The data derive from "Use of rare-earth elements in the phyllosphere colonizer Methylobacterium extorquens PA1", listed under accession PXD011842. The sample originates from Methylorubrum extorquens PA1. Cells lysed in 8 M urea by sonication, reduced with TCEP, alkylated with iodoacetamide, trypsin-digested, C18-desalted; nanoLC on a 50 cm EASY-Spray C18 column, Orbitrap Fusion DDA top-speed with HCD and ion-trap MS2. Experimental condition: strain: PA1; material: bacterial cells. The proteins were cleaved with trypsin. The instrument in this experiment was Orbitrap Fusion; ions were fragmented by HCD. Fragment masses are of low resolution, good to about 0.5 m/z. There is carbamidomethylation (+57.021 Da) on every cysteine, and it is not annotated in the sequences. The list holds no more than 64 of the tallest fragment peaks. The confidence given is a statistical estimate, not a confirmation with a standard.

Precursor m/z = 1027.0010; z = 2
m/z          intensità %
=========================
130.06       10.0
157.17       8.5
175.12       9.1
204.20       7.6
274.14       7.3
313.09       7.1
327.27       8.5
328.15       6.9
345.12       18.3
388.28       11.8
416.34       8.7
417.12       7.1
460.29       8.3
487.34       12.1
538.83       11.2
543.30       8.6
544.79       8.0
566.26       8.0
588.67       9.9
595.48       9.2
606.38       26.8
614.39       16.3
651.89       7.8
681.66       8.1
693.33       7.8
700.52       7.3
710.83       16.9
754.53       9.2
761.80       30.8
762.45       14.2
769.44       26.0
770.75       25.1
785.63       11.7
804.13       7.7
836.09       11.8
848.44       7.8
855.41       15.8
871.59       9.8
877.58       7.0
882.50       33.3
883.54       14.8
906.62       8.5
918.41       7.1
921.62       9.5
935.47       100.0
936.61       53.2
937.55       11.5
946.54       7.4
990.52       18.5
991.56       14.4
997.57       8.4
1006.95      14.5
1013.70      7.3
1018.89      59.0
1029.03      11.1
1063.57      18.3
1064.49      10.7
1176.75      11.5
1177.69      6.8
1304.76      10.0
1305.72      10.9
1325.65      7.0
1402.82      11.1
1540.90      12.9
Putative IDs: {"ALCAAFDQLKPENGPHER": "99%"}
Chemical formula: C88H137N27O28S | Error: +1.3 ppm | Precursor neutral mass: 2051.987 Da | Residues the ladder does not order: A1-C3, F6-D7, P11-N13, G14-E17
Interpreted peaks: a2+ or y1-H2O+ 157.17, y1+ 175.12, b3-H2O+ 327.27, b3+ 345.12, a4+ 388.28, b4+ 416.34, b5+ 487.34, y5+ 595.48, a6+ 606.38, b8+ 877.58, y8-NH3+ 918.41, y8+ 935.47, y8+ isotope 936.61, b9+ 990.52, p-NH3++ 1018.89, y9+ 1063.57, y9+ isotope 1064.49, y10+ 1176.75, y10+ isotope 1177.69, y11+ 1304.76